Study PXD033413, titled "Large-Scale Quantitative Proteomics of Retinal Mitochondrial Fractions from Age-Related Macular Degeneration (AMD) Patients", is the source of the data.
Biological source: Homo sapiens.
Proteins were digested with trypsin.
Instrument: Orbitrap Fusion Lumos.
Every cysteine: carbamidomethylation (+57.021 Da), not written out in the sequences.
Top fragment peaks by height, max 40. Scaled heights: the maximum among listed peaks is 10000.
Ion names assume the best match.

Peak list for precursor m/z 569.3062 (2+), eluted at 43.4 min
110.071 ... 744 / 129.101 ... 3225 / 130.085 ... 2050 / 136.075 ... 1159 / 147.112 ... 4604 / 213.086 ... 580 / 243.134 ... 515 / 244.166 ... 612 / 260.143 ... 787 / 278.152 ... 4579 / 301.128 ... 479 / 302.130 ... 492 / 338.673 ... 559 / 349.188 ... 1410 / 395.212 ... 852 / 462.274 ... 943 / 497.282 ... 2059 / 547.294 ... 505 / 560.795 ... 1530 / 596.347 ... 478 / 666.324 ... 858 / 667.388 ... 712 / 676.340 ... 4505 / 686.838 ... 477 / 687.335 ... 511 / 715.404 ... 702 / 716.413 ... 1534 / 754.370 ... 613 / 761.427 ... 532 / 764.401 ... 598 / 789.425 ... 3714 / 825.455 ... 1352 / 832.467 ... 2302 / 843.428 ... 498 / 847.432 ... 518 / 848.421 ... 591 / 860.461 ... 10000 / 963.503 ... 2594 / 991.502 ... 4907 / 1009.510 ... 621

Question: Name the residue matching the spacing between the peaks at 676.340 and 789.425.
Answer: A gap of 113.085 fits leucine or isoleucine (L/I), residue mass 113.084.

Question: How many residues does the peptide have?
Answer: 9 residues long.

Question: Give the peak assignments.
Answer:
b7	860.461
b8	991.502
y1	147.112
y2	278.152
b5	676.340
b6	789.425
y1-H2O	129.101
a8	963.503
a7	832.467
y1-NH3	130.085
prec-NH3^2+	560.795
y3	349.188
immonium Y	136.075
y4	462.274
b6^2+	395.212
y2-H2O	260.143
y6	754.370
b5^2+	338.673
a6	761.427
int(EL)	243.134
b4	547.294
b7-NH3	843.428

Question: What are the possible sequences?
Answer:
1) NRLYELAMK (99%)

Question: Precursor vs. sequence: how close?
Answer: By calculation the m/z is 569.3079, which means an error of -3.0 ppm.